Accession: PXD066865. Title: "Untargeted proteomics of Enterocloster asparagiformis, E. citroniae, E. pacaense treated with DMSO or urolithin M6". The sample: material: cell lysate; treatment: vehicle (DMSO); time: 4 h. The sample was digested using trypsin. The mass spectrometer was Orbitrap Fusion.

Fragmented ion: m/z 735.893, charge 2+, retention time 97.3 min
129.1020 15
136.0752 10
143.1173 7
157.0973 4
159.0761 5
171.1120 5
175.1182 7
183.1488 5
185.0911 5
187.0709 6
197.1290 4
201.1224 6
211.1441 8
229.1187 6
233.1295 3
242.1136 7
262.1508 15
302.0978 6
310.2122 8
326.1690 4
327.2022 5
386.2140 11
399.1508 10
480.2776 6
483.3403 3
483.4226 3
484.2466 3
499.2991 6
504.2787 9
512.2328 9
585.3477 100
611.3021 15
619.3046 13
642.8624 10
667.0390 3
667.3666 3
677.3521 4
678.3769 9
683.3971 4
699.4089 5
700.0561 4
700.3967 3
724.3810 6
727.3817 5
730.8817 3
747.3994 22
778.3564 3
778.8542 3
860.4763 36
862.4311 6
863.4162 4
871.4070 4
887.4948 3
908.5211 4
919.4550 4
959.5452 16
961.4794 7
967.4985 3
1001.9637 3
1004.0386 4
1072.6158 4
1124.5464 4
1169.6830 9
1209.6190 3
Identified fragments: {"175.1182": "y1 +R", "262.1508": "y2 +S", "504.2787": "y4 +LE", "619.3046": "y5 +D", "747.3994": "y6 +K", "860.4763": "y7 +L", "959.5452": "y8 +V", "480.2776": "y8^2", "1072.6158": "y9 +L", "1169.6830": "y10 +P", "585.3477": "y10^2", "642.8624": "y11^2 +D", "678.3769": "y12^2 +A", "187.0709": "b2 +DA", "302.0978": "b3 +D", "399.1508": "b4 +P", "512.2328": "b5 +L", "611.3021": "b6 +V", "724.3810": "b7 +L", "967.4985": "b9 +KD", "1209.6190": "b11 +LE", "159.0761": "a2", "727.3817": "prec-NH3^2", "183.1488": "internal PL-CO", "201.1224": "internal DL-CO", "211.1441": "internal PL", "229.1187": "internal DL", "310.2122": "internal PLV", "326.1690": "internal DPL"}
Suggested sequence: DADPLVLKDLESR - 0.99
Modified residues: none | Calculated monoisotopic mass: 1469.7726 Da | Intensity explained: 68% | From protein: Isoleucine--tRNA ligase (ileS, A0AA41FHS6) | Residues: 365-377 | Protein's organism: Enterocloster citroniae | Stretches of unproven order: L10-E11